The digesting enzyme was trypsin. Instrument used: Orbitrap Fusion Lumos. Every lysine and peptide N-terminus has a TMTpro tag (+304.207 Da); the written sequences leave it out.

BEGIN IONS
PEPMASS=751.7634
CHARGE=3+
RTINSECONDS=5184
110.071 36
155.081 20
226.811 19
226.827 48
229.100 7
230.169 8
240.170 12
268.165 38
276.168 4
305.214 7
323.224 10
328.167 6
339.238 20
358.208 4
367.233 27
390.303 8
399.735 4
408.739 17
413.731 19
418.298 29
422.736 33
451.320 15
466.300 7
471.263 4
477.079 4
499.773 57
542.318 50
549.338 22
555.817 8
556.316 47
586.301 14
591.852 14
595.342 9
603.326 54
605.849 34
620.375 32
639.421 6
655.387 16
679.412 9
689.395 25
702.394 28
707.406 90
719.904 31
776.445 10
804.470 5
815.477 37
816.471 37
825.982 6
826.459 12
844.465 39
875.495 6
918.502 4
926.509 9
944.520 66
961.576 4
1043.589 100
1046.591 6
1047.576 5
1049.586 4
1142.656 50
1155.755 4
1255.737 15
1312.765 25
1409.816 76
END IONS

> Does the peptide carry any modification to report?
No, nothing to report.

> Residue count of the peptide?
Residues: 18.

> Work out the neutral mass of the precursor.
Multiplying (m/z − 1.00728) by 3 gives a neutral mass of 2252.268 Da.

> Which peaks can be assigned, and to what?
1043.59 is y9; 707.41 is b4; 1409.82 is y13; 944.52 is y8; 499.77 is b7(2+); 603.33 is y5; 1142.66 is y10; 556.32 is b8(2+); 844.47 is b5; 268.17 is int PGL; 816.47 is a5; 815.48 is y7; 110.07 is imm(H); 605.85 is b9(2+); 422.74 is b5(2+); 620.38 is b3; 719.90 is b11(2+); 418.30 is b1; 702.39 is y6; 367.23 is int PGLV; 689.40 is b4-H2O; 1312.77 is y12; 549.34 is b2; 155.08 is int PG; 413.73 is b5-H2O(2+); 655.39 is b10(2+); 1255.74 is y11; 586.30 is y5-NH3; 826.46 is b5-H2O; 776.45 is b12(2+); 595.34 is int PGLVVE; 679.41 is a4; 926.51 is y8-H2O; 390.30 is a1; 305.21 is intact tag; 466.30 is int PGLVV; 229.10 is int PM; 328.17 is int VPM; 825.98 is b13(2+); 276.17 is y2; 471.26 is b6(2+); 918.50 is y17(2+); 358.21 is y3-NH3

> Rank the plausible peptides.
LMASHPGLVVELVPMVTR
Assignment confidence: firm, 99%

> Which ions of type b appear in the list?
b1, b2, b3, b4, b5, b6, b7, b8, b9, b10, b11, b12 and b13.

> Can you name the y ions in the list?
y2, y5, y6, y7, y8, y9, y10, y11, y12, y13 and y17.